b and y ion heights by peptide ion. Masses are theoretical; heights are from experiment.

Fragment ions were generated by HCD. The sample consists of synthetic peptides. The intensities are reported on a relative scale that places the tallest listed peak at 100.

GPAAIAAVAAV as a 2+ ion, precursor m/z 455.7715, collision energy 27
• 118.086 | 100 y1
• 155.081 | 9 b2
• 189.123 | 94 y2
• 226.119 | 12 b3
• 260.160 | 18 y3
• 297.156 | 25 b4
• 359.229 | 4 y4
• 410.240 | 20 b5
• 481.277 | 25 b6
• 552.314 | 79 b7
• 651.382 | 94 b8
• 722.420 | 81 b9
• 793.457 | 17 b10

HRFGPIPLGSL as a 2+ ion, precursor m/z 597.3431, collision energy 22
• 110.071 | 3 Imm-H
• 132.102 | 7 y1
• 219.134 | 5 y2
• 276.155 | 6 y3
• 294.167 | 15 b2
• 354.701 | 2 b6++
• 389.239 | 2 y4
• 403.227 | 13 b7++
• 459.769 | 42 b8++
• 486.292 | 86 y5
• 488.280 | 24 b9++
• 498.257 | 3 b4
• 531.796 | 54 b10++
• 708.394 | 100 b6
• 753.451 | 3 y8
• 805.447 | 2 b7
• 900.519 | 11 y9
• 918.531 | 11 b8
• 975.552 | 8 b9
• 1056.620 | 6 y10
• 1062.584 | 3 b10

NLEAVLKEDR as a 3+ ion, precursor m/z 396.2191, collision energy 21
• 175.119 | 3 y1
• 210.098 | 1 y3++
• 228.134 | 8 b2
• 274.145 | 5 y4++
• 290.146 | 3 y2
• 330.687 | 15 y5++
• 357.177 | 1 b3
• 380.222 | 9 y6++
• 415.740 | 41 y7++
• 419.188 | 9 y3
• 480.261 | 100 y8++
• 527.282 | 1 b5
• 536.803 | 32 y9++
• 547.283 | 6 y4
• 660.367 | 6 y5
• 759.436 | 1 y6
• 830.473 | 1 y7